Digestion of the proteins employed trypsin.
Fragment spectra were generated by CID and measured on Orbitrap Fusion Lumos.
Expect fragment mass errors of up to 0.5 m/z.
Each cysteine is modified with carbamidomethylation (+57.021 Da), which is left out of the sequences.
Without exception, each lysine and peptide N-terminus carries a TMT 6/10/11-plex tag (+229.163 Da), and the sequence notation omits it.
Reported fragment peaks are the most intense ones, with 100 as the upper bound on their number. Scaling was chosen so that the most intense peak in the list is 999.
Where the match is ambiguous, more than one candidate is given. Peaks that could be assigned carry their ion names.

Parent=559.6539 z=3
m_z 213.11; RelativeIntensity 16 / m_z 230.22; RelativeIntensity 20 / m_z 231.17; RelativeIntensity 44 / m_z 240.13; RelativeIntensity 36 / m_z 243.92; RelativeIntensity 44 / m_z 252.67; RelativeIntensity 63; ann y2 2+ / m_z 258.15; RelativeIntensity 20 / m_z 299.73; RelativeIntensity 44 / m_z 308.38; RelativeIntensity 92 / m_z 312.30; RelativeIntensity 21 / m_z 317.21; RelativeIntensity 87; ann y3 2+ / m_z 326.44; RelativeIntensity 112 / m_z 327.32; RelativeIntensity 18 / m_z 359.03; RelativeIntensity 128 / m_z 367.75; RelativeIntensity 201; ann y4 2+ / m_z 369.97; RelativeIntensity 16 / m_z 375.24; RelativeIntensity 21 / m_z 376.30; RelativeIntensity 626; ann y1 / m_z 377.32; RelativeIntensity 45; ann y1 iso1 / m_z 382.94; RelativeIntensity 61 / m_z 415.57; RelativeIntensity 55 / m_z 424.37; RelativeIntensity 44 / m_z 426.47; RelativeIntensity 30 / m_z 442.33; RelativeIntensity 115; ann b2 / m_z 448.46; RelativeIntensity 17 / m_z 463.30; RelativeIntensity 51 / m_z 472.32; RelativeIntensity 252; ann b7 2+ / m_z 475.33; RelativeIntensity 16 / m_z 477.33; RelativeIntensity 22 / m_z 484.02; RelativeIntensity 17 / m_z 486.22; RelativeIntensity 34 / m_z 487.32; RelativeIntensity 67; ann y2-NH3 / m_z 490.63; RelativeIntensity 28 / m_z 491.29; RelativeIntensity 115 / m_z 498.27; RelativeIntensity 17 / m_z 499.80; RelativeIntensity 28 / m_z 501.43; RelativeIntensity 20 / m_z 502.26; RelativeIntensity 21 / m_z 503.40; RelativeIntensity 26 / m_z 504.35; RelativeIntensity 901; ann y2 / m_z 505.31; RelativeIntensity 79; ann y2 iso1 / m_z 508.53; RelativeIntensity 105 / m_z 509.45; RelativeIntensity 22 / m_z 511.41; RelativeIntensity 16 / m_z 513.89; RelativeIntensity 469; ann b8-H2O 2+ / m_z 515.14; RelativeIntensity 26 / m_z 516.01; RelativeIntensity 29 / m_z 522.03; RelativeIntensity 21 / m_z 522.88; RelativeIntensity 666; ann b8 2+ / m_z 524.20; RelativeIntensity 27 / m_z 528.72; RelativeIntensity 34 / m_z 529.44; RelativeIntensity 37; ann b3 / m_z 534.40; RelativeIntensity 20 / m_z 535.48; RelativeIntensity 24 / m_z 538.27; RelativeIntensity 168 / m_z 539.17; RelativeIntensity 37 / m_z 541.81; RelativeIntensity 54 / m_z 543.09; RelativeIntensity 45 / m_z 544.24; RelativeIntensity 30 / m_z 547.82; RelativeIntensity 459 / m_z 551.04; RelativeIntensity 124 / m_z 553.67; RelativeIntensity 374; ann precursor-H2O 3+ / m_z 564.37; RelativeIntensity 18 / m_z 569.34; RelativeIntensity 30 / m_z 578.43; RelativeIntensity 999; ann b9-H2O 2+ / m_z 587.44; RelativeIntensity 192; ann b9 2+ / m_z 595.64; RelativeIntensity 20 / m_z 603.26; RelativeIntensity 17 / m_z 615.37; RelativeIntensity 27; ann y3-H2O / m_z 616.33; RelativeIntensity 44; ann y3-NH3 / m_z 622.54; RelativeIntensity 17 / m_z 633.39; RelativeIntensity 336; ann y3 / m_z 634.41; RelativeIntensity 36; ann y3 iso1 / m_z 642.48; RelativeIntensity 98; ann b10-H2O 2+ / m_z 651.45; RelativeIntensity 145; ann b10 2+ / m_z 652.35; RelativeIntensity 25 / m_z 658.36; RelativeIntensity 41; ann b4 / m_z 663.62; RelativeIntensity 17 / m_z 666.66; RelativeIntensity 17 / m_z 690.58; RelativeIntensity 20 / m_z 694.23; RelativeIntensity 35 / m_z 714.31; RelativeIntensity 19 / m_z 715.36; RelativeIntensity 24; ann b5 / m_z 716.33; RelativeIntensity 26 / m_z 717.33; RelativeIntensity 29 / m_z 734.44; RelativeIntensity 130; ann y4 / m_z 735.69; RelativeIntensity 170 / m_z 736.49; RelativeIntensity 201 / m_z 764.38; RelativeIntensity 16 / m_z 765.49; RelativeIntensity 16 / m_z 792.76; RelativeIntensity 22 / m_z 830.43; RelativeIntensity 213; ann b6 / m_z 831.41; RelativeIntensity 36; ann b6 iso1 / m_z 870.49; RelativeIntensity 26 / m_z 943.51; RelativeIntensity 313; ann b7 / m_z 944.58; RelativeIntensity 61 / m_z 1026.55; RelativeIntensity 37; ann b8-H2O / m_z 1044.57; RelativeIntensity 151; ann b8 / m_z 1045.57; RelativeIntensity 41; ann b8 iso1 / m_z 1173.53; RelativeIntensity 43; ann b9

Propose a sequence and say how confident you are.
LVSEGDLTEQK (confident, 99%)

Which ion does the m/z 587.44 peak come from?
At m/z 587.44: b9 2+, corresponding to the first 9 residues (LVSEGDLTE), charge 2+.

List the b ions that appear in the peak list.
b2, b3, b4, b5, b6, b7, b8, b9 and b10.

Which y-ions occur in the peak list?
y1, y2, y3 and y4.

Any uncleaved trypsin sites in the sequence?
Missed sites: 0.